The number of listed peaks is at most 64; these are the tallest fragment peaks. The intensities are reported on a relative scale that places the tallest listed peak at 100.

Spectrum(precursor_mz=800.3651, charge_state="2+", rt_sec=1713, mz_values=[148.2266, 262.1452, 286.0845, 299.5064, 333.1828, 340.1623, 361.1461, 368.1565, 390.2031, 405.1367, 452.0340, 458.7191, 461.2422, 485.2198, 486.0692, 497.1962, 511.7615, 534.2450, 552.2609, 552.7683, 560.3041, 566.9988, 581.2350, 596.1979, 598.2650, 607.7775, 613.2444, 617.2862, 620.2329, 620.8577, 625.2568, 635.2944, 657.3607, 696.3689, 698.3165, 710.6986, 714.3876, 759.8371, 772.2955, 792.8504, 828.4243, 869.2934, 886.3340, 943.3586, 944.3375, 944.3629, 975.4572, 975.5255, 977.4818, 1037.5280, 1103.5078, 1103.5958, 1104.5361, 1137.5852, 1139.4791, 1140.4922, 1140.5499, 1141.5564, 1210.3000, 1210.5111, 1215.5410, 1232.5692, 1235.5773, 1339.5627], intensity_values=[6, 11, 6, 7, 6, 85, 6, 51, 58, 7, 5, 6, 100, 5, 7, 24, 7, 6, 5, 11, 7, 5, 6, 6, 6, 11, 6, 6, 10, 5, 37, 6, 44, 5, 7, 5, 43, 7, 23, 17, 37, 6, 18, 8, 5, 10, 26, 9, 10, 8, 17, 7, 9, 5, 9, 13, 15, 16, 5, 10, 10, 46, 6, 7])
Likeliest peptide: [Carbamidomethyl]-FYEQM[Oxidation]NGPVAGASR (0.80); anything else (0.20)
Measured neutral mass: 1598.716 Da
Matched peaks: 262.15 [y_2], 333.18 [y_3], 390.20 [y_4], 461.24 [y_5], 560.30 [y_6], 657.36 [y_7], 714.39 [y_8], 828.42 [y_9], 975.46 [y_10], 1103.51 [y_11], 552.26 [y_11++], 1232.57 [y_12], 698.32 [y_13++], 368.16 [b_2], 497.20 [b_3], 625.26 [b_4], 772.30 [b_5], 886.33 [b_6], 943.36 [b_7], 1139.48 [b_9], 1210.51 [b_10], 696.37 [y_8-H2O], 1215.54 [y_12-NH3], 607.78 [y_12-H2O++], 869.29 [b_6-NH3], 340.16 [a_2], 405.14 [internal EQM[Oxidation]], 1140.49 [b_9 M+1]

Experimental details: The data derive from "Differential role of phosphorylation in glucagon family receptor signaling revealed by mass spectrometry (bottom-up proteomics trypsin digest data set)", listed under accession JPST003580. The sample was obtained from Homo sapiens. The sample: strain: FreeStyle 293-F; material: cells; treatment: vehicle (DMSO); time: 10 min. The proteins underwent trypsin digestion.